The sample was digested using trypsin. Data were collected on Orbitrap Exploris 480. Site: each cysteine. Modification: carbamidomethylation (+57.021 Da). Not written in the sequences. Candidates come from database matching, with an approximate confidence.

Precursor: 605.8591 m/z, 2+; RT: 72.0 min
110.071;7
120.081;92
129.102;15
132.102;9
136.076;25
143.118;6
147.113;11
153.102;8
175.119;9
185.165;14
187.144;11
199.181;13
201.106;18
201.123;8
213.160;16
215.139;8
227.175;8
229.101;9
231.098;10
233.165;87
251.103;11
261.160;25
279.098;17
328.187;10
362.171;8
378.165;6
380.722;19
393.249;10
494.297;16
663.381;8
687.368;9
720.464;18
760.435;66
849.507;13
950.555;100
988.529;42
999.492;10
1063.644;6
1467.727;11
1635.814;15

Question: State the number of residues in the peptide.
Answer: It contains 10 residues.

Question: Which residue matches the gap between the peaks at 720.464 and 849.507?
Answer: Gap: 129.043 | Match: glutamate (E) | Residue mass: 129.043

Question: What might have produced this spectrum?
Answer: FITEIITFVK
Match probability: 0.99

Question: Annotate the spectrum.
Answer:
147.113	y(1)+
393.249	y(3)+
494.297	y(4)+
720.464	y(6)+
849.507	y(7)+
950.555	y(8)+
1063.644	y(9)+
261.160	b(2)+
129.102	y(1)-H2O+
233.165	a(2)+
187.144	IT-CO internal
199.181	II-CO internal
215.139	IT internal
227.175	II internal
231.098	TE internal
120.081	immonium F

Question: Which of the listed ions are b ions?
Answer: b2.

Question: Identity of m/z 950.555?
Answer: At m/z 950.555 the ion is y(8)+, which denotes the last 8 residues (TEIITFVK), charge 1+.